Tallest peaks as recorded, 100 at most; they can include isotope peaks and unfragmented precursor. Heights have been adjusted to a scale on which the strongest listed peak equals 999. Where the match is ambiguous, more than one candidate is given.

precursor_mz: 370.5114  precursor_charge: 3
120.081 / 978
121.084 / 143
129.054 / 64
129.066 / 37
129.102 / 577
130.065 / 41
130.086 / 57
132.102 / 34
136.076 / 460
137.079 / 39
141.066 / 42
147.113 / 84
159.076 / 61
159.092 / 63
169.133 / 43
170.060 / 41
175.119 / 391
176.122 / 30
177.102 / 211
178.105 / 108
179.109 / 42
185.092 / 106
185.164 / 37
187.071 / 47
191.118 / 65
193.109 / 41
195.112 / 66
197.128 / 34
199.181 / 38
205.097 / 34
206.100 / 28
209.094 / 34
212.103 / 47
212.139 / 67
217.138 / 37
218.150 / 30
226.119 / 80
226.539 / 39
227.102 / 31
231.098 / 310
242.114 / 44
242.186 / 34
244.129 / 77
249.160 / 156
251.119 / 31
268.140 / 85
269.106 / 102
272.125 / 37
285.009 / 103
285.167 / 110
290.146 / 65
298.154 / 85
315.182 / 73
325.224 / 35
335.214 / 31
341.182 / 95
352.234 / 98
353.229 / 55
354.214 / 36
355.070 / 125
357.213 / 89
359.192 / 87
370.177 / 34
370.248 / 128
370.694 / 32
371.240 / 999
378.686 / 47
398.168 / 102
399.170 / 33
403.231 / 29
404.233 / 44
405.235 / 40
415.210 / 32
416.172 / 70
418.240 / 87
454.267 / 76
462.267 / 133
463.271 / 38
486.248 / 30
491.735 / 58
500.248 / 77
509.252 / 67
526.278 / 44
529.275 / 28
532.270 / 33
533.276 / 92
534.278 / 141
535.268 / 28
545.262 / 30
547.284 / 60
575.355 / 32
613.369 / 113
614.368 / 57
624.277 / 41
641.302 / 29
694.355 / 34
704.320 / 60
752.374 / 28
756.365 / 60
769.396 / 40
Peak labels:
120.081,immonium F
121.084,immonium F isotope
175.119,y_1
176.122,y_1 isotope
269.106,b_2
290.146,y_2
398.168,b_3-H2O
399.170,b_3-H2O isotope
416.172,b_3
418.240,y_3
529.275,y_4-H2O
547.284,y_4
694.355,y_5
Candidates, best first:
1) HMFFEKDR (confidence 0.99)
Modified residues: none
Formula: C50H72N14O13S
Monoisotopic mass: 1108.5124 Da
Share of listed intensity explained: 22%
Bonds covered: 6 of 7
From protein: Pyruvate, phosphate dikinase (Ferpe_0884, H9UBV4)
Residues: 570-577
Taxon: Fervidobacterium pennivorans
Specificity: one end was not made by the enzyme

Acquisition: Sampled organism(s): Fervidobacterium pennivorans DSM 9078. Experimental condition: strain: DSM 9078; genome: CP003260. Proteolysis was carried out with trypsin. Acquired on Orbitrap Exploris 480.